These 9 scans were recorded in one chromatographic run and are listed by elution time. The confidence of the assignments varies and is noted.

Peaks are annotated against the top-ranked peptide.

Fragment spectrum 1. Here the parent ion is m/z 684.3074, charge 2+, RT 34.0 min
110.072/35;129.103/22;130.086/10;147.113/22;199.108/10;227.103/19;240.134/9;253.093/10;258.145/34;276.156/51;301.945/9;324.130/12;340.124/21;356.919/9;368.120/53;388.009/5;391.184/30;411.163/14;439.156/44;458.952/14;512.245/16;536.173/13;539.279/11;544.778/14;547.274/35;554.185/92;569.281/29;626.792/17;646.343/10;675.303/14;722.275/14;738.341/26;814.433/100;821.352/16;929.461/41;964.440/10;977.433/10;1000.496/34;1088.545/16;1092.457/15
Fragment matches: {"y1": 147.113, "y2": 276.156, "y3": 391.184, "y5": 547.274, "y6": 646.343, "y8": 814.433, "y9": 929.461, "y10": 1000.496, "y11^2": 569.281, "y12^2": 626.792, "b3": 368.120, "b4": 439.156, "b5": 554.185, "b7": 722.275, "b8": 821.352, "b10": 977.433, "b11": 1092.457, "y1-H2O": 129.103, "y1-NH3": 130.086, "y2-H2O": 258.145, "b5-H2O": 536.173, "a3": 340.124, "a4": 411.163, "precursor-H2O^2": 675.303, "internal DH": 253.093, "internal DHA": 324.130, "immonium H": 110.072}
Call: N[+0.9840]DHADPAVGVDEK
Estimated probability: 99%
Not ruled out: none in contention
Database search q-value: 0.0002 | Order not shown by the fragments: P6-A7, G9-V10

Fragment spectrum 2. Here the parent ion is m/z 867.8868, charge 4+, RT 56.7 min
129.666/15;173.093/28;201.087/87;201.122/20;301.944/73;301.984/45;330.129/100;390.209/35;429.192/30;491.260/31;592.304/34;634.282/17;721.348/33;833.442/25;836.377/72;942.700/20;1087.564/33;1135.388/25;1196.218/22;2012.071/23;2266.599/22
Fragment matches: {"y3": 390.209, "y4": 491.260, "y5": 592.304, "y6": 721.348, "y7": 836.377, "b8": 833.442}
Call: RANSVFGTVSVAPHTDNDTTTDDNDDETTTNR via the M+2 peak
Estimated probability: 45%
Not ruled out: RANSVFGTVSVAPHTDN[+0.9840]DTTTDDNDDETTTNR via the M+1 peak - 5%; something else - 50%
The extra dalton could be deamidation or an isotope peak.

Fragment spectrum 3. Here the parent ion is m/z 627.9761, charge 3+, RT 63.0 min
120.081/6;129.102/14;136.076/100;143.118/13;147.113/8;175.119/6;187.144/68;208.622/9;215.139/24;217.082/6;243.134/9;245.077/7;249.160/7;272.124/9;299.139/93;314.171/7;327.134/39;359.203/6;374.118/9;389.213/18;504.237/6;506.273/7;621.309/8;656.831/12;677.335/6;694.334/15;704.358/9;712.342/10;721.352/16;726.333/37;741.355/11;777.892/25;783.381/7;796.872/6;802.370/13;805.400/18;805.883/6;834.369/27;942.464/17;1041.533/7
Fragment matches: {"y1": 147.113, "y4": 389.213, "y5": 504.237, "y7": 704.358, "y8": 805.400, "y9": 942.464, "y10": 1041.533, "y12^2": 621.309, "y13^2": 656.831, "y14^2": 721.352, "y15^2": 777.892, "b2": 327.134, "y1-H2O": 129.102, "y14-H2O^2": 712.342, "a2": 299.139, "internal IE-CO": 215.139, "internal IE": 243.134, "internal EAA": 272.124, "internal IEA": 314.171, "immonium Y": 136.076}
Call: YYIEAAEVHTSIDAGNK via the M+1 peak
Estimated probability: 99%
Not ruled out: none in contention
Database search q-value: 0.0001 | Order not shown by the fragments: A6-E7, S11-I12, A14-N16

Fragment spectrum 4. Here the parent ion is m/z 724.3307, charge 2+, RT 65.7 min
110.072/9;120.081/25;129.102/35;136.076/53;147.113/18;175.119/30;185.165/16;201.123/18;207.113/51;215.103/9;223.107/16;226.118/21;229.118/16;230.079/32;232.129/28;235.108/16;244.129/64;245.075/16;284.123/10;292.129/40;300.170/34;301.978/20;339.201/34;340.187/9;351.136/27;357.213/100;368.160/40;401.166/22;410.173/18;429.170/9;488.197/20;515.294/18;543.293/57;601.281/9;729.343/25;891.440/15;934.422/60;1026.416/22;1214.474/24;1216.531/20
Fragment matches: {"y2": 232.129, "b2": 244.129, "b4": 488.197, "b5": 601.281, "b6": 729.343, "b11": 1216.531, "y2-NH3": 215.103, "b2-H2O": 226.118}
Call: N[+0.9840]KDELQSDGLDNV
Estimated probability: 80%
Not ruled out: something else - 20%

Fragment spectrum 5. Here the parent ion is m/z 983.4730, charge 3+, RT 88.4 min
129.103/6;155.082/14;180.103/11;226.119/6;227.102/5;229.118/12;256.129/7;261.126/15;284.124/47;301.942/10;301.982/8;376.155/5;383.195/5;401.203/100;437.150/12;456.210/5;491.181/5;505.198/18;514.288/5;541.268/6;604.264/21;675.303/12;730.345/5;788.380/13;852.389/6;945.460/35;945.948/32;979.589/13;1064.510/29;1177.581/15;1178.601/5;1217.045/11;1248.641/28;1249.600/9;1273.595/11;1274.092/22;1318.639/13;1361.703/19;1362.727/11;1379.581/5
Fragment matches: {"y4": 401.203, "y5": 514.288, "b10^2": 541.268, "b15^2": 852.389, "b22^2": 1217.045, "b23^2": 1273.595, "y2-H2O": 229.118, "y4-H2O": 383.195, "b10-NH3": 1064.510, "b11-NH3": 1177.581, "internal PGE": 284.124, "b23^2+i": 1274.092}
Call: RC[+57.0215]VAHLTGEGIAYC[+57.0215]DLGPVDTM[+15.9949]LPGEV via the M+2 peak
Estimated probability: 60%
Not ruled out: something else - 40%

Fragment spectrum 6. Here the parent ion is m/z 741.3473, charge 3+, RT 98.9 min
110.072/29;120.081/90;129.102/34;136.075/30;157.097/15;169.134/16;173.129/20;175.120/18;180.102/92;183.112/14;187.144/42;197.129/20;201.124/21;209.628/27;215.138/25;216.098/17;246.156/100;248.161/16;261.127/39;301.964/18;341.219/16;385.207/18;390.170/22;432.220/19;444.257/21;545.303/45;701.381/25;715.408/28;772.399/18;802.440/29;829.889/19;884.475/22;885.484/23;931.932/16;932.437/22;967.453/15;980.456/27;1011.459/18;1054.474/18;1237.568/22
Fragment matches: {"y1": 175.120, "y6": 772.399, "y7": 885.484, "y14^2": 829.889, "y16^2": 931.932, "y17^2": 967.453, "b2": 201.124, "b2-H2O": 183.112, "a2": 173.129, "internal SAG": 216.098, "immonium H": 110.072, "immonium F": 120.081, "immonium Y": 136.075, "y16^2+i": 932.437}
Call: LSSAGFGEAMM[+15.9949]HTIGYIYTR via the M+1 peak
Estimated probability: 50%
Not ruled out: LSSAGFGEAM[+15.9949]MHTIGYIYTR via the M+1 peak - 40%
The peaks do not settle the modification site.
Source protein: DNAJ heat shock N-terminal domain-containing protein (At2g21510, A0A1P8B0U4)

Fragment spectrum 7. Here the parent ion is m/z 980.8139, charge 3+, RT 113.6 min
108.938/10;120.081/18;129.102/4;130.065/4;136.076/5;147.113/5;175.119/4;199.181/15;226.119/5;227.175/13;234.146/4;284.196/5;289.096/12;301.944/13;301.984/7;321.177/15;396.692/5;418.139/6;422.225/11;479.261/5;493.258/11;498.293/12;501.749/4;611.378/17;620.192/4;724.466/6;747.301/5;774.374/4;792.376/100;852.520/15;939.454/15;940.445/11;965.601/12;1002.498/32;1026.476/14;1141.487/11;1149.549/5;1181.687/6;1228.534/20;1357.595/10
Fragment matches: {"y1": 147.113, "y2": 234.146, "y3": 321.177, "y4": 422.225, "y5": 493.258, "y8": 792.376, "y8^2": 396.692, "y9": 939.454, "y10": 1026.476, "y11": 1141.487, "y12": 1228.534, "y13": 1357.595, "b2": 227.175, "b3": 284.196, "b6": 611.378, "b7": 724.466, "b8": 852.520, "b9": 965.601, "b11": 1181.687, "y1-H2O": 129.102, "y8-H2O": 774.374, "a2": 199.181, "internal C[+57.0215]Q": 289.096, "internal C[+57.0215]QE": 418.139, "immonium F": 120.081}
Call: LIGLDVLQLSEIC[+57.0215]QESDSFPSDATSSK via the M+1 peak
Estimated probability: 98%
Not ruled out: none in contention
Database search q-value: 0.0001 | Order not shown by the fragments: L4-V6, S10-E11, I12-Q14, P20-D22

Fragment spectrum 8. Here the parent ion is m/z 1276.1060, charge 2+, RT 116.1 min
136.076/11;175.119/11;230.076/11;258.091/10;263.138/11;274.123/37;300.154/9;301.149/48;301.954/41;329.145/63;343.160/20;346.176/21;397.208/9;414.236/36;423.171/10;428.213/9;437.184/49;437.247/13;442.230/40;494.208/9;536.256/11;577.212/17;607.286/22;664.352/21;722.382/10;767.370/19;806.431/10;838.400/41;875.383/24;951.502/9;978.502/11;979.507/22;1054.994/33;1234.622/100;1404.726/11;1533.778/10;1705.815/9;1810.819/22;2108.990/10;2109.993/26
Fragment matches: {"y1": 175.119, "y3": 437.247, "y6": 767.370, "y7": 838.400, "y8": 951.502, "y10": 1234.622, "y12": 1404.726, "y19": 2108.990, "y19^2": 1054.994, "b3": 230.076, "b4": 329.145, "b5": 442.230, "a4": 301.149, "a5": 414.236, "internal PC[+57.0215]": 258.091, "internal YV": 263.138, "immonium Y": 136.076, "y19+i": 2109.993}
Call: GGDVLPC[+57.0215]FGN[+0.9840]GAGLPWLATNDYVR via the M+1 peak
Estimated probability: 90%
Not ruled out: none in contention
Order not shown by the fragments: G1-D3, P6-A12, G13-L14, P15-W16, T19-D21, Y22-V23

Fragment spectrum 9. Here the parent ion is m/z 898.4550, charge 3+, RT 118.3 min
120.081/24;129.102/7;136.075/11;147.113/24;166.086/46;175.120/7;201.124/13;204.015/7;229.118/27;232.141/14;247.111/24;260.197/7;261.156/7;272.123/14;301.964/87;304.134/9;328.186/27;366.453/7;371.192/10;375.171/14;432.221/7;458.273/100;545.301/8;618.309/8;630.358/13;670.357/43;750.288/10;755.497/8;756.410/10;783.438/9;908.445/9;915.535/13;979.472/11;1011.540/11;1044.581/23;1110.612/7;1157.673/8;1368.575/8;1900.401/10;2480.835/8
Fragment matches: {"y1": 175.120, "y4": 458.273, "y6": 670.357, "y7": 783.438, "y9": 1011.540, "y10": 1110.612, "b2": 247.111, "b3": 304.134, "b4": 375.171, "internal VDI": 328.186, "immonium Y": 136.075}
Call: VM[+15.9949]GAYGYSIEHILMVDIIPDPSVR via the M+2 peak
Estimated probability: 90%
Not ruled out: none in contention
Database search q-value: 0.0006 | Source protein: Hypersensitive-induced response protein 4 (HIR4, Q9FHM7) | Order not shown by the fragments: V1-M2, Y5-M14, D16-I17, P19-D20, P21-V23

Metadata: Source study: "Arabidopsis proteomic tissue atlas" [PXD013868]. Sample from Arabidopsis thaliana. Atlas of the proteome and phosphoproteome of 30 tissues of Arabidopsis thaliana Col-0, with protein complex profiling by size-exclusion chromatography in leaf, flower and root, and a seed protein chase experiment with cycloheximide or MG132 over 8 to 24 h. Each sample was deeply fractionated offline, so runs are fractions of samples. The protease here was trypsin. The measurements used Q Exactive HF as the mass spectrometer and HCD for fragmentation.